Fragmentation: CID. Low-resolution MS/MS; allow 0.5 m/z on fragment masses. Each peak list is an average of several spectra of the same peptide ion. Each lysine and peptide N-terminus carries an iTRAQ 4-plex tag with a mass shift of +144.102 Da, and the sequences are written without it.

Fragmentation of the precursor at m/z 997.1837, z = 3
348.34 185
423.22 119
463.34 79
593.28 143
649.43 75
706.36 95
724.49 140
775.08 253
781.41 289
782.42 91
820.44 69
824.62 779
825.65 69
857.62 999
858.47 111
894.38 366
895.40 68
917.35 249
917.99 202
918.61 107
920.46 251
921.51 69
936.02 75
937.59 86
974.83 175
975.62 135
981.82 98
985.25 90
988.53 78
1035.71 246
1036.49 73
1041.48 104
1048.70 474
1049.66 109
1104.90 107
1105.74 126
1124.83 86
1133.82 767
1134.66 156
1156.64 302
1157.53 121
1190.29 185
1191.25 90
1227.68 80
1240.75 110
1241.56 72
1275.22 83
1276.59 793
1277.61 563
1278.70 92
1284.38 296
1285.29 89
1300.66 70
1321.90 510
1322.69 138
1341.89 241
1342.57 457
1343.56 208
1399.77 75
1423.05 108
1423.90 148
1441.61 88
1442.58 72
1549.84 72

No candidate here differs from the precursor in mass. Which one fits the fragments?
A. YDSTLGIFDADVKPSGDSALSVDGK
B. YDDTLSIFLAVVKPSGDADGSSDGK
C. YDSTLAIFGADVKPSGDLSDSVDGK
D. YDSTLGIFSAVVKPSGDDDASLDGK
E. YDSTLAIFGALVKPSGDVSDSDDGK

The answer is A.

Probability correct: 99%
Explained peaks:
857.62	b13++
1276.59	y12+
824.62	y14++
1133.82	y20++
1277.61	y12+ iso1
1321.90	b23++
1048.70	y18++
1342.57	b11+
894.38	b7+
1156.64	b9+
1284.38	y23++
781.41	b6+
775.08	y13++
920.46	y8+
917.35	y16++
1035.71	b17++ or y9+
1341.89	y24++
1343.56	b11+ iso1
348.34	y2+
1190.29	y21++
974.83	y17++
593.28	b4-H2O+
724.49	b5+
1157.53	b9+ iso1
423.22	b2+
1240.75	y22++
1104.90	y19++
1041.48	b8+
706.36	b5-H2O+
782.42	b6+ iso1
1441.61	b12+
1275.22	y23-H2O++
1227.68	b10+
463.34	y3+
649.43	y5+
1442.58	b12+ iso1
921.51	y8+ iso1
895.40	b7+ iso1